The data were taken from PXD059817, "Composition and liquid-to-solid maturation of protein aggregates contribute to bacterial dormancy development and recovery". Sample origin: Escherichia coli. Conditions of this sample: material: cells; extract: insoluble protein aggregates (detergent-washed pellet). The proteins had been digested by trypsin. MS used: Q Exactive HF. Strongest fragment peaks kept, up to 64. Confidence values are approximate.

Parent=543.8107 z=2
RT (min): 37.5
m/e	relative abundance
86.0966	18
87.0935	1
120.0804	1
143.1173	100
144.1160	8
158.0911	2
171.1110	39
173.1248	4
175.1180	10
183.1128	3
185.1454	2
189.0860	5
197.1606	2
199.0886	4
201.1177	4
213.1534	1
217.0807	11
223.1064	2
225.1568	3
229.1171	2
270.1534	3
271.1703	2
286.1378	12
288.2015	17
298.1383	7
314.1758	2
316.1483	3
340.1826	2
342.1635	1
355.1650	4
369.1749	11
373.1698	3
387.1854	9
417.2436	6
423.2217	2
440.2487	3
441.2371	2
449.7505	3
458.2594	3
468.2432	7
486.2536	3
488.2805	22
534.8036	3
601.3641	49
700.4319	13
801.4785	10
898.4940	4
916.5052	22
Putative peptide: GIDTVLAELR
How sure: very strong
Modifications: none; Formula: C47H83N13O16; Precursor error: -1.1 ppm; Matched intensity: 87%; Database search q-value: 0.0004; Protein match: Large ribosomal subunit protein bL28 (rpmB, P0A7M4); Neutral mass: 1085.607 Da; Order not shown by the fragments: G1-I2
Matched peaks: 175.1180 y1; 288.2015 y2; 417.2436 y3; 488.2805 y4; 601.3641 y5; 700.4319 y6; 801.4785 y7; 916.5052 y8; 171.1110 b2; 286.1378 b3; 387.1854 b4; 486.2536 b5; 158.0911 y1-NH3; 898.4940 y8-H2O; 449.7505 y8-H2O^2; 369.1749 b4-H2O; 468.2432 b5-H2O; 143.1173 a2; 458.2594 a5; 534.8036 p-H2O^2; 189.0860 int. DT-CO; 217.0807 int. DT; 229.1171 int. ID; 298.1383 int. DTV-H2O; 316.1483 int. DTV; 86.0966 L/I immonium